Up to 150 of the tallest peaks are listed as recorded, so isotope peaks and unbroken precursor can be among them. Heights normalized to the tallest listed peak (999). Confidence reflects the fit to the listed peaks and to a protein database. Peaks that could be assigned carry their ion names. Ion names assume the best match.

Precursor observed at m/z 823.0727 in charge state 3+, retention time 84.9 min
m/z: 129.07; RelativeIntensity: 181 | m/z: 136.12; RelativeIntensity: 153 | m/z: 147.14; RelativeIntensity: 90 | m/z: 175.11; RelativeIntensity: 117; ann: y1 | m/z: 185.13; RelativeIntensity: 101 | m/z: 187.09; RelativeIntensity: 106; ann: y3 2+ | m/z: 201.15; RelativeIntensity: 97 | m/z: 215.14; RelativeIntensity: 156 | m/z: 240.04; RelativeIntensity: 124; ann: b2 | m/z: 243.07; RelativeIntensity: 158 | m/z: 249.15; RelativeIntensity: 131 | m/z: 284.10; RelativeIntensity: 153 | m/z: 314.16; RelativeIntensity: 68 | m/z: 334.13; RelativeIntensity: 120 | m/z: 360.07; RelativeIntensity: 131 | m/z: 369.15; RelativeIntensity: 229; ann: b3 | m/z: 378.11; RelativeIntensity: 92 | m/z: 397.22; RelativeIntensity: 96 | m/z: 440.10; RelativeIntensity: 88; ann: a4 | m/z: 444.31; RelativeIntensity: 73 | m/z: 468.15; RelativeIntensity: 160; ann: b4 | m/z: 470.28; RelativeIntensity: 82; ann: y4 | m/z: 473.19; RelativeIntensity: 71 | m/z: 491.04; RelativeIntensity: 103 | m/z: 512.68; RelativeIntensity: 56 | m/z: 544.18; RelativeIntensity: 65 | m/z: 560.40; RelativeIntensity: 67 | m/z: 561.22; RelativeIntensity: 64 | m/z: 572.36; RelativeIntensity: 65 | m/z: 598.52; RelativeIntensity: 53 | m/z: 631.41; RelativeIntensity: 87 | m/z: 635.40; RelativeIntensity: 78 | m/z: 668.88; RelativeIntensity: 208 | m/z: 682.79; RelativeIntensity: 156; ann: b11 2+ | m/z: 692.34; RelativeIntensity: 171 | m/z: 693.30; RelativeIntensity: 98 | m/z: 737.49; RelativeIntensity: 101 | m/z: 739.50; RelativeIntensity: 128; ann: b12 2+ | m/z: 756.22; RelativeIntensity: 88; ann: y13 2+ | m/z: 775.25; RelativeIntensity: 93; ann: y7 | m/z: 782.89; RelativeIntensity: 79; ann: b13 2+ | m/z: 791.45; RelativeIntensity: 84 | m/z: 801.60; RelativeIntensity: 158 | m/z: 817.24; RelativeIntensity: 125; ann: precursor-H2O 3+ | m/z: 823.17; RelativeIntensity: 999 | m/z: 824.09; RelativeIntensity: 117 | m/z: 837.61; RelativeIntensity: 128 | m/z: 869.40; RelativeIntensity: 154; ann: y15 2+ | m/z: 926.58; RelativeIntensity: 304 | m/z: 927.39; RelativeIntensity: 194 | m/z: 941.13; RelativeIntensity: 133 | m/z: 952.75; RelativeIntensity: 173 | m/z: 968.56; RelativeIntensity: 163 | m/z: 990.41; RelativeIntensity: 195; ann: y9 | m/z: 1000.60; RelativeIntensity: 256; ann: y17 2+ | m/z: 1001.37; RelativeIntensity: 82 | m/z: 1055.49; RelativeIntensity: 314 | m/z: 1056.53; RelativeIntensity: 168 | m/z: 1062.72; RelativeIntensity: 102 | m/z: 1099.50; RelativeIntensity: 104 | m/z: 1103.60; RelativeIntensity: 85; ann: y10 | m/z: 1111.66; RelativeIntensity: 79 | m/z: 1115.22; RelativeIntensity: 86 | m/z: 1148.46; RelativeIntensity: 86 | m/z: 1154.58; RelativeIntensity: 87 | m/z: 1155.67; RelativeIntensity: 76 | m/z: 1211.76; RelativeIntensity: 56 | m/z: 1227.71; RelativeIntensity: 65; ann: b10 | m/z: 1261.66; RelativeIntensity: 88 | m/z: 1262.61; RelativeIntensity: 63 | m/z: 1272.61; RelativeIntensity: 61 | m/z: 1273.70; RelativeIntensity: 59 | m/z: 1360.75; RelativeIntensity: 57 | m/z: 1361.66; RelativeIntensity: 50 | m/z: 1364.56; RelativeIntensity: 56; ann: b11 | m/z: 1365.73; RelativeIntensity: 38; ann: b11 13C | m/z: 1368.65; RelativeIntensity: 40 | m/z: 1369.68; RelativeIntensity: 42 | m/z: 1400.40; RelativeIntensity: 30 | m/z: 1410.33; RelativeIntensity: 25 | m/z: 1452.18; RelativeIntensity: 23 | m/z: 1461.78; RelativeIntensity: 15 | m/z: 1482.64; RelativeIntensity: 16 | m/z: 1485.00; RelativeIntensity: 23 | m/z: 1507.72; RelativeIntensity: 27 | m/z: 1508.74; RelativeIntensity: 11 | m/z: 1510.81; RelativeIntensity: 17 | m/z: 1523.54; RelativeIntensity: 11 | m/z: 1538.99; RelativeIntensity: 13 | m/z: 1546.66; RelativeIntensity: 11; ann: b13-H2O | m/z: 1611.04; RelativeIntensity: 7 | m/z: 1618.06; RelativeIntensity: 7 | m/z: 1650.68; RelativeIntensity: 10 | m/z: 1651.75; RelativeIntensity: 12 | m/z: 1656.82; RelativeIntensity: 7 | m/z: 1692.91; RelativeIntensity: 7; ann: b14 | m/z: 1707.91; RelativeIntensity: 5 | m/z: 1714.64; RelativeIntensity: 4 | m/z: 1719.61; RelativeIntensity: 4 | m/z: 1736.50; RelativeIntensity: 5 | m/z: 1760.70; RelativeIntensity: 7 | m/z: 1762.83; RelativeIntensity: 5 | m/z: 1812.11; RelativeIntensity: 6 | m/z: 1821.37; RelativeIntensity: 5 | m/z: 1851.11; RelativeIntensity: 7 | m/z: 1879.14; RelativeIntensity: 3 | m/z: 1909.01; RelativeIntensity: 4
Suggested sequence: (pyro)-QQEVFDLIRDHISQTGM(ox)PPTR (0.99)
Modifications: cyclisation to pyroglutamate on the N-terminus and oxidation on M17
Calculated mass: 2466.1962 Da
Intensity explained: 24%
Cleavages seen: 13 of 20
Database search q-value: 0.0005
Measured neutral mass: 2466.196 Da
Residues the ladder does not order: Q1-Q2, F5-D6, R9-D10, T15-M17, P19-T20

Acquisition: Digestion enzyme: trypsin. Instrument: Orbitrap Fusion; fragmentation: HCD. Fragments were measured at unit resolution, so match them within 0.5 m/z.